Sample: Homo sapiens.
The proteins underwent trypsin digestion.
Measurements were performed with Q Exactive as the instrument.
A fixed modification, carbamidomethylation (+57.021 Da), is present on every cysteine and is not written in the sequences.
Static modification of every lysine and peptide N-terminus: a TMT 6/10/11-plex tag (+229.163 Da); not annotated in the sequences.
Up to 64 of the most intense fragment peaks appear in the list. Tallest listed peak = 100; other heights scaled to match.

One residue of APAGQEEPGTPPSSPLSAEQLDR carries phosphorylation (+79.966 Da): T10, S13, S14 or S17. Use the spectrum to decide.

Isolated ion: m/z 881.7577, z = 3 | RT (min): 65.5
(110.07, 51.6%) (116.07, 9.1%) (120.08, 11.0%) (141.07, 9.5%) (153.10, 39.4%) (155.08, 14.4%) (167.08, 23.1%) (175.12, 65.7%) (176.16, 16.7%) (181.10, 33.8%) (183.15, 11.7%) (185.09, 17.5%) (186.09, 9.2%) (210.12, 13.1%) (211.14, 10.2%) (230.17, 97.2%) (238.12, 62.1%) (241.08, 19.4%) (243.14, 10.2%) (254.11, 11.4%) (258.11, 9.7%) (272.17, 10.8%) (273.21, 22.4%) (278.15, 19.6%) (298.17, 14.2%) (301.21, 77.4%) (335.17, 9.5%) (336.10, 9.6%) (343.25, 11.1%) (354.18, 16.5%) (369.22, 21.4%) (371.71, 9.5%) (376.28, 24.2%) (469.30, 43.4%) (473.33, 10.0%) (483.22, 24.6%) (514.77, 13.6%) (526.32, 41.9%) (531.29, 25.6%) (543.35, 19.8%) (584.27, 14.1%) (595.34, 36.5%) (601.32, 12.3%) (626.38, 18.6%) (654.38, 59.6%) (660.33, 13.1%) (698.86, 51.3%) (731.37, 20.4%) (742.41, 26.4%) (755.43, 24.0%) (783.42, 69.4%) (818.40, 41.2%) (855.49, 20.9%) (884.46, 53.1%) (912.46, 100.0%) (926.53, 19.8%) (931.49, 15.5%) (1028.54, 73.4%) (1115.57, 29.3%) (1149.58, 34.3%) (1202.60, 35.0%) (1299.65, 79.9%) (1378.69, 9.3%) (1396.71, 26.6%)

There is a fit between y13++ at 698.86, y11 at 1202.60 and y12 at 1299.65 and T10, and none between y13++ at 698.86, y11 at 1202.60 and y12 at 1299.65 and S13. When tested against y13++ at 698.86, y11 at 1202.60 and y12 at 1299.65, the placement at T10 holds and the placement at S14 does not. The observation of y13++ at 698.86, y9 at 1028.54 and y12 at 1299.65 is consistent with T10 and inconsistent with S17. Answer: T10 (APAGQEEPGT[Phospho]PPSSPLSAEQLDR).

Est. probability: 99%
Fragment assignments: int(PG) 155.08, int(PS-H2O) 167.08, y1 175.12, int(PL-CO) 183.15, int(PS) 185.09, int(GQ) 186.09, int(PL) 211.14, intact tag 230.17, int(QE) 258.11, a1 273.21, int(SPL) 298.17, b1 301.21, int(PGT[Phospho]) 336.10, int(PAGQ) 354.18, b3 469.30, int(PAGQE) 483.22, y9++ 514.77, b4 526.32, y4 531.29, a5 626.38, b5 654.38, y5 660.33, y13++ 698.86, y6 731.37, a6 755.43, b6 783.42, y7 818.40, a7 884.46, b7 912.46, y8 931.49, y9 1028.54, y10 1115.57, b10-H3PO4 1149.58, y11 1202.60, y12 1299.65, y13-H2O 1378.69, y13 1396.71